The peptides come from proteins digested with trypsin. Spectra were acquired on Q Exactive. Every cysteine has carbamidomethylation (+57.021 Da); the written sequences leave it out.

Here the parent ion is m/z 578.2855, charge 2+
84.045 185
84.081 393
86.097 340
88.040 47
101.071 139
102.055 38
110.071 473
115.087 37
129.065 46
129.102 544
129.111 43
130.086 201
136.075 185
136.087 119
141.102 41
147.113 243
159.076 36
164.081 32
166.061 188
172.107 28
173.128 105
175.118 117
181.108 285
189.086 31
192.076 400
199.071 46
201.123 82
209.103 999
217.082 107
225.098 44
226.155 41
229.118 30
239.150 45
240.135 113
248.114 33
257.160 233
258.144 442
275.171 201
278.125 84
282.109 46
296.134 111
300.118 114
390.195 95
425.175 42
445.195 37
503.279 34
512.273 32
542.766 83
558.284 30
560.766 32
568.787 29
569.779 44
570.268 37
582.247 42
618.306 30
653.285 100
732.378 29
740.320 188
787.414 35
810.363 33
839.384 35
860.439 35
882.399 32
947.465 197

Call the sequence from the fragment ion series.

With a charge of 2+, the precursor at m/z 578.2855 amounts to 1154.556 Da as a neutral molecule.

y series from the C-terminal end, starting value H2O + H+ (19.018):
y1 147.113: +128.095 = K
y2 275.171: +128.058 = Q
y3 390.195: +115.024 = D
y4 503.279: +113.084 = L/I
y5 618.306: +115.027 = D
y7 860.439: +242.133 = possibly E + L/I, or K + N
y8 947.465: +87.026 = S
Final y -> MH+: 208.10 = possibly A + H

b-ion ladder, read starting at the N-terminus, from a single proton (1.007):
b2 209.103: +208.096 = possibly A + H
b3 296.134: +87.031 = S
b4 425.175: +129.041 = E
b6 653.285: +228.110 = possibly D + L/I, or E + V, or M + P

Between the cleavages of b 425.175 and y 618.306, by the precursor mass: 113.09 = L/I

Putting the steps together: (208.096 Da)SELDLDQK. This is not a full sequence. L = Leu or Ile.

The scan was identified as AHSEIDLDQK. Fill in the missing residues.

The gap of 208.096 is AH, calculated 208.096.
Peptide mass: 1154.557 Da (calculated).

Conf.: 99%
Interpreted peaks: y1 +K (147.113), y2 +Q (275.171), y3 +D (390.195), y4 +L (503.279), y5 +D (618.306), y7 +EI (860.439), y8 +S (947.465), y9^2 +H (542.766), b2 +AH (209.103), b3 +S (296.134), b4 +E (425.175), b6 +ID (653.285), y1-H2O (129.102), y1-NH3 (130.086), y2-H2O (257.160), y2-NH3 (258.144), b3-H2O (278.125), a2 (181.108), precursor-NH3^2 (569.779), int(SE-CO) (189.086), int(SE-H2O) (199.071), int(ID-CO) (201.123), int(SE) (217.082), int(HS) (225.098), int(ID) (229.118), int(SEID) (445.195), Imm-E-H2O (84.045), Imm-K-NH3 (84.081), Imm-L/I (86.097), Imm-D (88.040), Imm-Q (101.071), Imm-E (102.055), Imm-H (110.071)